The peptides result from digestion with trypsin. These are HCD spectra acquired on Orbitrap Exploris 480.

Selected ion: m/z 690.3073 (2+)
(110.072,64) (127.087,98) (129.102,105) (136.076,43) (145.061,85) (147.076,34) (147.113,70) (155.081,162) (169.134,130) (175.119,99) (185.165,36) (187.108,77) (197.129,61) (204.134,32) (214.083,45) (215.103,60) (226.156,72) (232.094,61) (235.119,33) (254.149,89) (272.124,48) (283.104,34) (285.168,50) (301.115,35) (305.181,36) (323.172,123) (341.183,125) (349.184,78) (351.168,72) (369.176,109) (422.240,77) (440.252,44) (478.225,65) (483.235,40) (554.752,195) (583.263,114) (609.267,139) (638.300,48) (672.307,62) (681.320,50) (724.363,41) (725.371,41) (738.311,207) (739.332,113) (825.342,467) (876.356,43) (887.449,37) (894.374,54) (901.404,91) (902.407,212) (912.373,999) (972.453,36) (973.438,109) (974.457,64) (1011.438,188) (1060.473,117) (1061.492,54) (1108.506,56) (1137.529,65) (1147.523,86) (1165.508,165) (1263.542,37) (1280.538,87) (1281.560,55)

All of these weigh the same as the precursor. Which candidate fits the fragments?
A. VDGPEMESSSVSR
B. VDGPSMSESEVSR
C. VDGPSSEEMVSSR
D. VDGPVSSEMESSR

Best fit: D
Matched b and y ion counts: 10 for A, 10 for B, 11 for C and 16 for D.

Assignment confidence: 99%
Fragment ions:
m/z 175.119: y(1)
m/z 349.184: y(3)
m/z 478.225: y(4)
m/z 609.267: y(5)
m/z 738.311: y(6)
m/z 825.342: y(7)
m/z 912.373: y(8)
m/z 1011.438: y(9)
m/z 1108.506: y(10)
m/z 554.752: y(10)^2+
m/z 1165.508: y(11)
m/z 583.263: y(11)^2+
m/z 1280.538: y(12)
m/z 215.103: b(2)
m/z 272.124: b(3)
m/z 369.176: b(4)
m/z 894.374: y(8)-18
m/z 351.168: b(4)-18
m/z 187.108: a(2)
m/z 341.183: a(4)
m/z 127.087: internal GP-28
m/z 155.081: internal GP
m/z 169.134: internal PV-28
m/z 197.129: internal PV
m/z 254.149: internal GPV